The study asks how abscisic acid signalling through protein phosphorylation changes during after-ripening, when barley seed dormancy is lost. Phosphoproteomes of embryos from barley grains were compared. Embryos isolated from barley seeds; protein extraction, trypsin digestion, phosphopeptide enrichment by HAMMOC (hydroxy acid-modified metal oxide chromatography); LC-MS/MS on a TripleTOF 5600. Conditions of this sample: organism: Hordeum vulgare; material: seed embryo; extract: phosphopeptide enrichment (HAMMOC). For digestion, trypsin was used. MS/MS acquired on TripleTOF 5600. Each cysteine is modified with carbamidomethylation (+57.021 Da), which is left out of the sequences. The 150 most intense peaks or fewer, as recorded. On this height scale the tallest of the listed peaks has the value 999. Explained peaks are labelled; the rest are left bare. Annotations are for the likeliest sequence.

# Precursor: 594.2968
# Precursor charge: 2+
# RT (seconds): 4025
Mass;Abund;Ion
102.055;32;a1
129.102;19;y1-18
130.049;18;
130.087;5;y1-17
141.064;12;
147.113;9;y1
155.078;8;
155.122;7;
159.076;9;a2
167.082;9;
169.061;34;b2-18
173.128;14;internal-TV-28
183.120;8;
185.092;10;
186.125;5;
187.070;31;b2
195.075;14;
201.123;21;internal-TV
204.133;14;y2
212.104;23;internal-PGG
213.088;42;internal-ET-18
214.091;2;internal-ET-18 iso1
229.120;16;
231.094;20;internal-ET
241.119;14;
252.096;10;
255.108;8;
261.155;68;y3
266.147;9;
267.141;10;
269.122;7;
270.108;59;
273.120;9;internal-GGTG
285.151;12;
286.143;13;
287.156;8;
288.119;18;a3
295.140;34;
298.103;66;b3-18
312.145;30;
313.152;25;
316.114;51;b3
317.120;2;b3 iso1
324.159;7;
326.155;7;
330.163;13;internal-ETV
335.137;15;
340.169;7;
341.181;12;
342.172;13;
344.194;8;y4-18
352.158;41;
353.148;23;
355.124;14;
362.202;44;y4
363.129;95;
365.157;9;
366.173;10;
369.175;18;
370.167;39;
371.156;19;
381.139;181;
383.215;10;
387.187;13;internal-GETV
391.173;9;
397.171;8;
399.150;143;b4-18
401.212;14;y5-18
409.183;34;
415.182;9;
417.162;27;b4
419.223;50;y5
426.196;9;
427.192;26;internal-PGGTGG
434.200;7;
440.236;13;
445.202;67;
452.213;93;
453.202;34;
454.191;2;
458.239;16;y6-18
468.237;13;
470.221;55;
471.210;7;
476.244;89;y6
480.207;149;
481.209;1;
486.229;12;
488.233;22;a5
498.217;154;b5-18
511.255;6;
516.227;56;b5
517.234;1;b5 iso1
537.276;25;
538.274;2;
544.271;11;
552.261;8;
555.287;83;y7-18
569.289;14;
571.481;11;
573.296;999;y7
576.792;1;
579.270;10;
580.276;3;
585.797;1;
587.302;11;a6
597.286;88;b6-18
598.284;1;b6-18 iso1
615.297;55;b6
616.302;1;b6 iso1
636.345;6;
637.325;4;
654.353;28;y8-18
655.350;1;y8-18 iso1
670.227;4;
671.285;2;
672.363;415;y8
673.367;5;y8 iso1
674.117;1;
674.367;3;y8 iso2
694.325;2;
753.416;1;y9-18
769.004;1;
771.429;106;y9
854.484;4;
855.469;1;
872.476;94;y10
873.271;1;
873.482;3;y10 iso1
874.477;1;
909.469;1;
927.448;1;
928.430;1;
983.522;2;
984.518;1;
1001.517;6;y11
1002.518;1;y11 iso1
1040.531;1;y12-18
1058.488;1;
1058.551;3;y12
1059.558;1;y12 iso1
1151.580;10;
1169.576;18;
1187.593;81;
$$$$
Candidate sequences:
1. EGETVVPGGTGGK, probability 99%
Molecular formula: C49H82N14O20
Theoretical neutral mass: 1186.5830 Da
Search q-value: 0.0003
Observed mass: 1186.579 Da
Residues whose order the peaks leave open: none